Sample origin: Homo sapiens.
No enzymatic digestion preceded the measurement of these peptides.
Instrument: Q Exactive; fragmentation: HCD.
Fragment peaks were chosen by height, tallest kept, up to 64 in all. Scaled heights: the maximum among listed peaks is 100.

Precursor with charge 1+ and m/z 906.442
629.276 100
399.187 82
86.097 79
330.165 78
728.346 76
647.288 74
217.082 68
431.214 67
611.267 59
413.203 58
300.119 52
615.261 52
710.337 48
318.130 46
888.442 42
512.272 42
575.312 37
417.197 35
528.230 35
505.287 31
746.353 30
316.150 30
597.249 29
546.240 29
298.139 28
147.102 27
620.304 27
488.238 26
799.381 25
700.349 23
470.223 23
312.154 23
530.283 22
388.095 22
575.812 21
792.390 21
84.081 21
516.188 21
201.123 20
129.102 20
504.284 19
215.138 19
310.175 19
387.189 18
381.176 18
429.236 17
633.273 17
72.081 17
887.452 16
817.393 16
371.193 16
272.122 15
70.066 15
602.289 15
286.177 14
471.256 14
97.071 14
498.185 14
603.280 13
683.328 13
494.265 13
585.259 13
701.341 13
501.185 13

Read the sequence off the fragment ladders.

Precursor record: m/z 906.442 | charge 1+ | neutral mass 905.435 Da.

Stepping through the b ions from the N-terminus, beginning from a proton (1.007):
b2 217.082: +216.075 = a gap that fits C + L/I, or D + T, or E + S (order open)
b3 330.165: +113.083 = L/I
b4 431.214: +101.049 = T
b5 546.240: +115.026 = D
b6 647.288: +101.048 = T
b7 746.353: +99.065 = V
b8 817.393: +71.040 = A
Beyond the last b ion, up to the whole peptide (MH+, less water): 71.04 = A

Reading, N- to C-terminus: [216.075]LTDTVAA (unresolved stretches are given as masses). Mass does not tell L from I, so L stands for either.

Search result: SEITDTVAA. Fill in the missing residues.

216.075: SE, 216.075 by calculation
Peptide mass: 905.434 Da (calculated).

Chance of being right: 99%
Fragment matches: 72.081: immonium V | 86.097: immonium L/I | 217.082: b2 | 298.139: int(DTV-H2O) | 300.119: int(TDT-H2O) | 316.150: int(DTV) | 318.130: int(TDT) | 330.165: b3 | 387.189: int(DTVA) | 413.203: b4-H2O | 417.197: int(TDTV) | 431.214: b4 | 528.230: b5-H2O | 546.240: b5 | 629.276: b6-H2O | 647.288: b6 | 728.346: b7-H2O | 746.353: b7 | 799.381: b8-H2O | 817.393: b8